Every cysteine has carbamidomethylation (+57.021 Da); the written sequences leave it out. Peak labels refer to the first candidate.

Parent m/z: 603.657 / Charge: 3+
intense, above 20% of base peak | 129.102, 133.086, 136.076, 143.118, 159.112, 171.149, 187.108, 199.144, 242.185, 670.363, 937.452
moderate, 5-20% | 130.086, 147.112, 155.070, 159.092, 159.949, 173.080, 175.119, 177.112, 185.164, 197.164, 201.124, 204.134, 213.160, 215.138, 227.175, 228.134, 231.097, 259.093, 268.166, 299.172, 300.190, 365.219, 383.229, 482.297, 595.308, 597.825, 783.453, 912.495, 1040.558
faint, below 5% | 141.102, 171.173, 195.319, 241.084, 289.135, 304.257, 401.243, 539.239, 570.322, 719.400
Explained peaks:
147.11,y1 +K
670.36,y5
783.45,y6 +L
912.50,y7 +E
1040.56,y8 +Q
570.32,y9(2+) +V
719.40,y12(2+) +NAL
259.09,b2 +EE
129.10,y1-18
130.09,y1-17
241.08,b2-18
539.24,b5-18
231.10,a2
136.08,immonium Y
Rank 1: EEINALVQELGFYRK - 99%
Share of listed intensity explained: 18%
Cleavages seen: 8 of 14
Protein: Selenoprotein M (SELENOM, Q8WWX9)
Measured neutral mass: 1807.949 Da
Stretches of unproven order: N4-L6, G11-R14

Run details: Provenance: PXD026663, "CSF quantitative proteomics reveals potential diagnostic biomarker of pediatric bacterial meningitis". The specimen is from Homo sapiens. Cleaved with trypsin. The instrument was Q Exactive. Fragments with a clear isotope pattern were recalculated as singly charged ions.